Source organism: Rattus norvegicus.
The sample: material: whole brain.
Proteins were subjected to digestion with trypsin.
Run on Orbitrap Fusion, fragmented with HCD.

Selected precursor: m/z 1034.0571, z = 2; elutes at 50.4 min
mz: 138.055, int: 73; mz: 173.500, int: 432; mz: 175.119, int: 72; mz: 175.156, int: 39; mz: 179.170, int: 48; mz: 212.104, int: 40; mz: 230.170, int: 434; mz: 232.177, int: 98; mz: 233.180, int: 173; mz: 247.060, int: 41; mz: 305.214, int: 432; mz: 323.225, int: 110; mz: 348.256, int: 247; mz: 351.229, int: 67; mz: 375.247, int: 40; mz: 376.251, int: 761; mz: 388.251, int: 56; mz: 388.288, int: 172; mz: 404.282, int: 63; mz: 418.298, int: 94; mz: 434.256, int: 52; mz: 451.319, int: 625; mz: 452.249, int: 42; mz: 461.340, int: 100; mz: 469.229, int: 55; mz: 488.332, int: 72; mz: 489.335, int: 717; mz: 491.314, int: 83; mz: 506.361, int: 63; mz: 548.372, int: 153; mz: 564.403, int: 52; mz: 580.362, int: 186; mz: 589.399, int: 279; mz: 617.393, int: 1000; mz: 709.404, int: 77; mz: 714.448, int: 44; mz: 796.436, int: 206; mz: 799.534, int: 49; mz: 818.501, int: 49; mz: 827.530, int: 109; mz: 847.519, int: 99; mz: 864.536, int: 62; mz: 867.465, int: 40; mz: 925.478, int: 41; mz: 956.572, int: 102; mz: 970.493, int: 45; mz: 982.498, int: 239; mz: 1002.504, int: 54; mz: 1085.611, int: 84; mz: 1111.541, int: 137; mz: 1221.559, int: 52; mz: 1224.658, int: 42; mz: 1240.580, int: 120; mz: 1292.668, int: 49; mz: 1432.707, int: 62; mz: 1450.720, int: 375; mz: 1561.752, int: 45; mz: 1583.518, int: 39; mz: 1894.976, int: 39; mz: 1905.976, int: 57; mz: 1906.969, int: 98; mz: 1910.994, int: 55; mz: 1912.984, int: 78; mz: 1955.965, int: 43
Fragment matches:
451.319,y1+ +K[TMTpro]
580.362,y2+ +E
709.404,y3+ +E
796.436,y4+ +S
925.478,y5+ +E
982.498,y6+ +G
1111.541,y7+ +E
1240.580,y8+ +E
1450.720,y10+ +PL
376.251,b1+ +[TMTpro]-A
489.335,b2+ +L
617.393,b3+ +Q
714.448,b4+ +P
827.530,b5+ +L
956.572,b6+ +E
1085.611,b7+ +E
1432.707,y10-H2O+
1561.752,y11-NH3+
348.256,a1+
461.340,a2+
589.399,a3+
799.534,a5+
469.229,internal PLEE
305.214,intact tag
Peptide candidates: {"[TMTpro]-ALQPLEEGESEEK[TMTpro]": "99%"}
Modifications: a TMTpro tag on the N-terminus and a TMTpro tag on K13; Chemical formula: C77[13C]14H149N17[15N]4O32; Precursor error: -1.6 ppm; Share of listed intensity explained: 64%; Cleavages seen: 12 of 12; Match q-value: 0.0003; Protein: Major vault protein (Mvp, Q62667); Taxon: Rattus norvegicus; Observed mass: 2066.100 Da; Order taken from the database: none